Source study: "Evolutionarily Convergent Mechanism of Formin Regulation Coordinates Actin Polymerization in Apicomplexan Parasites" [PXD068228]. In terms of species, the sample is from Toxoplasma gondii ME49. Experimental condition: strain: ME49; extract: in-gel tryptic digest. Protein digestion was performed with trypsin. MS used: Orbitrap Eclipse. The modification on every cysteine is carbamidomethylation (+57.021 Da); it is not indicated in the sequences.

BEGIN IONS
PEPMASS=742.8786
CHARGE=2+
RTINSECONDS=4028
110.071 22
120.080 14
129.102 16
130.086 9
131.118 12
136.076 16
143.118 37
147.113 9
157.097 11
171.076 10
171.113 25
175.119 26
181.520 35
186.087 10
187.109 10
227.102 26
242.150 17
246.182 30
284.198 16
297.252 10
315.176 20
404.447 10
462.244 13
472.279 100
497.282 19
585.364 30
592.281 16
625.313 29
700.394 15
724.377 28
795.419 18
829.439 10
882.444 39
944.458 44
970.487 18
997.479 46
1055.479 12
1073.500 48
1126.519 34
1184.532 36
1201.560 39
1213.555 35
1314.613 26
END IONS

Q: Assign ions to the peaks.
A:
129.102: y1-H2O
130.086: y1-NH3
143.118: a2
147.113: y1
171.113: b2
227.102: internal PE
242.150: internal IQ
246.182: y2
284.198: b3
472.279: y4
585.364: y5
592.281: y10-H2O^2
700.394: y6
829.439: y7
944.458: y8
1055.479: y9-H2O
1073.500: y9
1184.532: y10-NH3
1201.560: y10

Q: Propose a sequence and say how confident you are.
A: GLIQEDEDLPEVK
Certainty: very strong
Close rivals: none found

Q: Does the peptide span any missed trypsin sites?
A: No site was missed.

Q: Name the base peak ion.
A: m/z 472.279, ion y4, the last 4 residues (PEVK), charge 1+.

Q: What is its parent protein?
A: Protein-serine/threonine kinase (TGME49_318560, A0A125YPJ8), residues 333 to 345.

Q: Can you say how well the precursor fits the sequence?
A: Expected m/z 742.8776; deviation +1.4 ppm.